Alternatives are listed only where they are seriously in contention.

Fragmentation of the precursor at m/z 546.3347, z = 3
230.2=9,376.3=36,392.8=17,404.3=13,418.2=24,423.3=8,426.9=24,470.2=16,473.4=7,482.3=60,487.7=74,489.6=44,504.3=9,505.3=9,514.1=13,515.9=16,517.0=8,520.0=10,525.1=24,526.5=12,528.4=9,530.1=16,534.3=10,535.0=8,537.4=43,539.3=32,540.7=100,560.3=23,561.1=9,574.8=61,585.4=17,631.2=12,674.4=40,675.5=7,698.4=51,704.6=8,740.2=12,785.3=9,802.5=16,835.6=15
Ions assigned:
mz,ion
376.3,y1
418.2,b5++
470.2,y6++
473.4,b6-H2O++
482.3,b6++
489.6,y2
539.3,b7++
540.7,prec-H2O+++
560.3,y3
561.1,y3 13C
574.8,b8++
585.4,b3
674.4,y4
675.5,y4 13C
698.4,b4
802.5,y5
835.6,b5
Candidate peptides:
1) [TMT6plex]-QQVLHQNAIK[TMT6plex] | 0.99
Formula: C67[13C]8H127N19[15N]2O19
Calculated monoisotopic mass: 1635.9826 Da
Bonds covered: 7 of 9
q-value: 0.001
Protein match: Coiled-coil flagellar protein (PAPYR_4913, A0ABQ8UIR1)
Position in protein: 332-341
Organism: Paratrimastix pyriformis
Observed mass: 1635.982 Da

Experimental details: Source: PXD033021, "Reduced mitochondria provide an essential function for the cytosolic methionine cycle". Sample species: Paratrimastix pyriformis. Sample conditions: material: cells; tmt channels: differential centrifugation subcellular fractions (LOPIT). Proteolysis: trypsin. The spectra come from Orbitrap Fusion, and fragmentation was by CID. Low-resolution MS/MS; allow 0.5 m/z on fragment masses.